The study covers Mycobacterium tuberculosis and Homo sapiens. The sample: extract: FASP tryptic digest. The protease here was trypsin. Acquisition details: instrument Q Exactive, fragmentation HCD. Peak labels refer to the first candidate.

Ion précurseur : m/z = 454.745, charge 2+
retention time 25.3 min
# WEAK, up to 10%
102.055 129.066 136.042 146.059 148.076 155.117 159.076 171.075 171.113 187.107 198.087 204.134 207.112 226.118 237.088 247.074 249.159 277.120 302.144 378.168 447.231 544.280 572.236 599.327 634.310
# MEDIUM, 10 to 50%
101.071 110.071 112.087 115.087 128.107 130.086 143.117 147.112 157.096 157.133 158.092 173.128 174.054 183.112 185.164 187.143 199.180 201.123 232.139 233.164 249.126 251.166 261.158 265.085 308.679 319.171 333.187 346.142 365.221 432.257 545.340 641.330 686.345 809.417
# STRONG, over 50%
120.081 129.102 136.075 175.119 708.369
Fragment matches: y1 = 175.119, y2 = 232.139, y3 = 319.171, y4 = 432.257, y5 = 545.340, y6 = 708.369, y7 = 809.417, b2 = 201.123, y1-NH3 = 158.092, y3-NH3 = 302.144, b2-H2O = 183.112, b3-H2O = 346.142, a2 = 173.128, TM[Dioxidation]L internal = 378.168, Imm-R-NH3 = 112.087
Rank 1: VTM[Dioxidation]LISGR
Posterior probability: 90%
Also possible: none found
Modifications: dioxidation on M3; Matched intensity: 34%; Bond coverage: 7 of 7; Protein match: Lipocalin-1 (LCN1, P31025); Position in protein: 71-78; Taxon: Homo sapiens; Residues whose order the peaks leave open: none